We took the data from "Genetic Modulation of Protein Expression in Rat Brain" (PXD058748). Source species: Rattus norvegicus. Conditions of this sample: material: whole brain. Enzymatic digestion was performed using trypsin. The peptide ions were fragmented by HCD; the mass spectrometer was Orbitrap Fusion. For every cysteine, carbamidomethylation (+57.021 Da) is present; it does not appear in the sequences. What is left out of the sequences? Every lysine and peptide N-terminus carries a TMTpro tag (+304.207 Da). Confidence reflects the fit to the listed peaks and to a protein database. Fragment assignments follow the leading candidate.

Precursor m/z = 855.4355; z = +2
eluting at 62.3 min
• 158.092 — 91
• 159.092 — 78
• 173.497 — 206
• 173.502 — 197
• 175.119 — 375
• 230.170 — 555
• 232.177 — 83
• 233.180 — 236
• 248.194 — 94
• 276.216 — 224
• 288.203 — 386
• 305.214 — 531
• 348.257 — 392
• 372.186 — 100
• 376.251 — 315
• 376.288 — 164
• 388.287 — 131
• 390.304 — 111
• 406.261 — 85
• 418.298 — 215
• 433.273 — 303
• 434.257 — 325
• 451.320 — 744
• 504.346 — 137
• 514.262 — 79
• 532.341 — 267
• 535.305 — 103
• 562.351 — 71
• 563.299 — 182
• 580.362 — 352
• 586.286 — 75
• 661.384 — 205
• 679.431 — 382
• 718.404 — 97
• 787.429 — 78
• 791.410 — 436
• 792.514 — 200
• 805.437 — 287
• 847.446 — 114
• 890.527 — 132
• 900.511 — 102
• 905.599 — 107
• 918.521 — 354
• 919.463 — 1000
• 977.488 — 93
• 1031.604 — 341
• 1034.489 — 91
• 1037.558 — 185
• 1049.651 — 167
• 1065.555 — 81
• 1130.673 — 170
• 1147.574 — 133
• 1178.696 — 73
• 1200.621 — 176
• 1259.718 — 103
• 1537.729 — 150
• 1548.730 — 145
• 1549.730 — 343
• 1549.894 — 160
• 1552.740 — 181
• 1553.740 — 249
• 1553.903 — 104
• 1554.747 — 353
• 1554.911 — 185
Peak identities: y(1) = 175.119, y(2) = 288.203, y(7) = 919.463, y(8) = 1034.489, y(9) = 1147.574, b(1) = 434.257, b(2) = 563.299, b(4) = 791.410, b(5) = 977.488, y(1)-NH3 = 158.092, y(4)-NH3 = 514.262, a(1) = 406.261, a(2) = 535.305, W immonium = 159.092, tag ion = 305.214
Proposed peptide: EEIDWTTNELR
Confidence in the match: very strong
Other contenders: nothing close
Modifications: only the fixed ones
Precursor mass error: -1.6 ppm
Matched intensity: 28%
Cleavages seen: 7 of 10
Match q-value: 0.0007
Taxon: Rattus norvegicus
Order taken from the database: T6-E9